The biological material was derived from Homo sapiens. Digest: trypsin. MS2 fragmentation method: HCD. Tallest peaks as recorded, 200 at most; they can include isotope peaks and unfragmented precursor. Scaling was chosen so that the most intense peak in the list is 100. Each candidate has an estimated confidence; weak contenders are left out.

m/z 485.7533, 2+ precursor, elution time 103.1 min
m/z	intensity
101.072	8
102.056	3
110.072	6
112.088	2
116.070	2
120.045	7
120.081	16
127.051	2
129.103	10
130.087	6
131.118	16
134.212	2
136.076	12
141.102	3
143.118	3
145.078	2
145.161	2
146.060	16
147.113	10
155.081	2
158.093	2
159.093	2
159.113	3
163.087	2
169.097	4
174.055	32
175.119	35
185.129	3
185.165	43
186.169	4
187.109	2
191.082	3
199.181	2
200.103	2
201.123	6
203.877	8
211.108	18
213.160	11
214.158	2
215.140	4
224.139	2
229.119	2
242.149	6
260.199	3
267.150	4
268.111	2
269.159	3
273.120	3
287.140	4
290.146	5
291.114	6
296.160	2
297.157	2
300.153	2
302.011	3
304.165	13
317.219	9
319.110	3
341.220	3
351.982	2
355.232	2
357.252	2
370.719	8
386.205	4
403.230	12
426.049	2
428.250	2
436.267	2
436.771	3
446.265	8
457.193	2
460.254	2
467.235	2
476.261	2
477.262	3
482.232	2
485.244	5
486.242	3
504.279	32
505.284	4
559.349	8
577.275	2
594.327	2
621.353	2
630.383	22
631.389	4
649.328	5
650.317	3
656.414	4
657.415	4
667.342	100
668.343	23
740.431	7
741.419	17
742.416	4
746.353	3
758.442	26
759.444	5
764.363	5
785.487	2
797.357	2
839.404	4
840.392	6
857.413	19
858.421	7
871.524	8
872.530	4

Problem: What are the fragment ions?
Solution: y1 +R = 175.119, y2 +D = 290.146, y3 +L = 403.230, y4 +T = 504.279, y5 +Y = 667.342, y6 +W[+3.9949] = 857.413, b2 +LW[+3.9949] = 304.165, y1-NH3 = 158.093, y2-NH3 = 273.120, y3-NH3 = 386.205, y5-H2O = 649.328, y5-NH3 = 650.317, y6-H2O = 839.404, y6-NH3 = 840.392, R-NH3 immonium = 112.088, Y immonium = 136.076, W immonium = 159.093, y4+i = 505.284, y5+i = 668.343, y6+i = 858.421

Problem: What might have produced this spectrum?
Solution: LW[+3.9949]YTLDR
Chance of being right: 90%

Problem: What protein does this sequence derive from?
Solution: NADH-cytochrome b5 reductase 2 (CYB5R2, Q6BCY4), residues 210 to 216 (shared; other genes: 1).